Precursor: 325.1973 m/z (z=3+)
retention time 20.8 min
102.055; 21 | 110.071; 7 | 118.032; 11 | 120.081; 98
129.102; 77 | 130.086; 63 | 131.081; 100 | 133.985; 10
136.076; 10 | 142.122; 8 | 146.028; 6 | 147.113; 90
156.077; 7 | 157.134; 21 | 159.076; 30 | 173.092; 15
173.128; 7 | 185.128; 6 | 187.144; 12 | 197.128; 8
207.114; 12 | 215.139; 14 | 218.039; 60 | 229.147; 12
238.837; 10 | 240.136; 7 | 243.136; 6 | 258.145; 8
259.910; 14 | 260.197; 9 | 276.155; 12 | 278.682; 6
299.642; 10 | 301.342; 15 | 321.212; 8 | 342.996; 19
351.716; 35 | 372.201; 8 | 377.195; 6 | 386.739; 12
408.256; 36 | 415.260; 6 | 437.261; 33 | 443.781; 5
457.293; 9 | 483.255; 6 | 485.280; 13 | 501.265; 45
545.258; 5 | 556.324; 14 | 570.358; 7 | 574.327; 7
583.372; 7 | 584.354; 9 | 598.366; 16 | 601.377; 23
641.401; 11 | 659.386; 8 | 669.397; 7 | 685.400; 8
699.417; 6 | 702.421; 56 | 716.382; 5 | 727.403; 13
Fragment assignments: 131.081 (a2); 147.113 (y1); 129.102 (y1-H2O); 130.086 (y1-NH3); 702.421 (y6); 501.265 (b5); 408.256 (y7 2+); 351.716 (y6 2+); 159.076 (b2); 601.377 (y5); 157.134 (internal AL-CO); 215.139 (internal LT); 187.144 (internal LT-CO); 584.354 (y5-NH3); 260.197 (y2); 197.128 (internal LT-H2O); 685.400 (y6-NH3); 483.255 (b5-H2O); 185.128 (internal AL); 443.781 (y8 2+)
Potential peptides:
#1 SALTQRGLK (99%)
Monoisotopic mass: 972.5716 Da; Precursor error: -1.6 ppm; Matched intensity: 52%; Backbone bonds with an ion: 7 of 8; Termini: one end was not made by the enzyme

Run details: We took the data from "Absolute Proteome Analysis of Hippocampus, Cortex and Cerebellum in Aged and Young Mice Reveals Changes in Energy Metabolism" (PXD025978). Sample origin: Mus musculus. Sample conditions: strain: C57BL/10J; extract: SDS lysate, MED FASP LysC and trypsin digest. Proteolysis was carried out with trypsin. Instrument: Q Exactive HF; fragmentation: HCD.